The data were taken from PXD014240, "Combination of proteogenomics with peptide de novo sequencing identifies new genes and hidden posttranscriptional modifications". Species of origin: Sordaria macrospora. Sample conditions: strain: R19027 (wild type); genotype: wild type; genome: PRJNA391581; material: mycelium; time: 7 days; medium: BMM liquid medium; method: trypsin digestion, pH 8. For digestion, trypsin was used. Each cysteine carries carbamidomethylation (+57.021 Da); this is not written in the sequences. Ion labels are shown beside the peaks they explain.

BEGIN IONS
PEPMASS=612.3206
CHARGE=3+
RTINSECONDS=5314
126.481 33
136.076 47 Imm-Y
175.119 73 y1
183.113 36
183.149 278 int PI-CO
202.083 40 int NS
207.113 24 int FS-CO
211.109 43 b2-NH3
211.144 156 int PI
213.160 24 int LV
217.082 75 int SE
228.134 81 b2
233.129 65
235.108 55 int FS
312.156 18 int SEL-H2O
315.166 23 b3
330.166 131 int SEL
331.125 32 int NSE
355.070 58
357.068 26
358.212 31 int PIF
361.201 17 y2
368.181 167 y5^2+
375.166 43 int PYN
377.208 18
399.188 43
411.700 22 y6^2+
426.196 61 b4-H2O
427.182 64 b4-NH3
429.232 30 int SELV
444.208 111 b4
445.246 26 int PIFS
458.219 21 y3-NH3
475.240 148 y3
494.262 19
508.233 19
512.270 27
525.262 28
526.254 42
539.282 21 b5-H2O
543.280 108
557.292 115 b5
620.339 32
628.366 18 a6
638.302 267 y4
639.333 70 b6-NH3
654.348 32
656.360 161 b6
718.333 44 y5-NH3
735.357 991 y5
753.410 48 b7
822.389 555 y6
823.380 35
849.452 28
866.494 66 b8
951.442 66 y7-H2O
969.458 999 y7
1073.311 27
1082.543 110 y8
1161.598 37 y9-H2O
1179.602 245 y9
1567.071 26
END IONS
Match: LNSELVPIFSPYNWR - 0.99
Calculated monoisotopic mass: 1833.9414 Da
Bonds covered: 13 of 14
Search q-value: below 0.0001
From protein: Ras modification protein ERF4 (SMACR_08075, A0A8S8ZPI8)
Location: 133-147
Order not shown by the fragments: L1-N2